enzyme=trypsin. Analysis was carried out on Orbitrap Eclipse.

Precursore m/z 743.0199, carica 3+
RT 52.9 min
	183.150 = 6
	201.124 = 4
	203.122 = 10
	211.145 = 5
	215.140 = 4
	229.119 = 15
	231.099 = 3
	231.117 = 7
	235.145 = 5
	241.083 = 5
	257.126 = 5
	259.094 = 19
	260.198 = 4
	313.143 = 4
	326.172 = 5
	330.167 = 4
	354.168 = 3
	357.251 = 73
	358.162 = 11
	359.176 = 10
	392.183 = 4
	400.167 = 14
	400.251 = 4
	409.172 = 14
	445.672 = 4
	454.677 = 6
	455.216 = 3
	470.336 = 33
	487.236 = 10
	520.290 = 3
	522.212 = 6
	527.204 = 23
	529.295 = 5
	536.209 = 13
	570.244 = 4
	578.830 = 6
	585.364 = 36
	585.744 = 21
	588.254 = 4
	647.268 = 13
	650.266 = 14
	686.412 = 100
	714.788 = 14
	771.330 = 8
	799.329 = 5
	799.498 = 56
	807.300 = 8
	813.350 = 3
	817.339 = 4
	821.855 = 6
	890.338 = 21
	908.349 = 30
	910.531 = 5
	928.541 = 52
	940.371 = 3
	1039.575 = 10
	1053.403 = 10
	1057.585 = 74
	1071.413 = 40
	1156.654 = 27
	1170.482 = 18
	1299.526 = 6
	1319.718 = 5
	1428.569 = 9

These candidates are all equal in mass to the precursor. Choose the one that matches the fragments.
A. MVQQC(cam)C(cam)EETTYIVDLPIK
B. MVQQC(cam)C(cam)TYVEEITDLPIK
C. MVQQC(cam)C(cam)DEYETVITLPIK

B - MVQQC(cam)C(cam)TYVEEITDLPIK.

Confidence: 99%
Peak assignments:
- y6, 686.41
- y9, 1057.59
- y3, 357.25
- y7, 799.50
- y8, 928.54
- b8, 1071.41
- y5, 585.36
- y4, 470.34
- b7, 908.35
- y10, 1156.65
- b7-H2O, 890.34
- int(EE), 259.09
- b9, 1170.48
- int(VE), 229.12
- b5, 647.27
- int(VEE), 358.16
- b8-H2O, 1053.40
- a2, 203.12
- b3, 359.18
- b4, 487.24
- y9-H2O, 1039.58
- b11, 1428.57
- b6, 807.30
- b2, 231.12
- b10, 1299.53
- y10(2+), 578.83
- int(LP-CO), 183.15
- int(EE-H2O), 241.08
- int(LP), 211.15
- int(QQ), 257.13
- int(DLP), 326.17
- y8-H2O, 910.53
- y11, 1319.72
- y9(2+), 529.30
- y7(2+), 400.25
- int(VE-CO), 201.12
- int(ITD), 330.17
- int(IT), 215.14
- y2, 260.20
- int(YVE), 392.18
- y9-H2O(2+), 520.29
- int(EE-CO), 231.10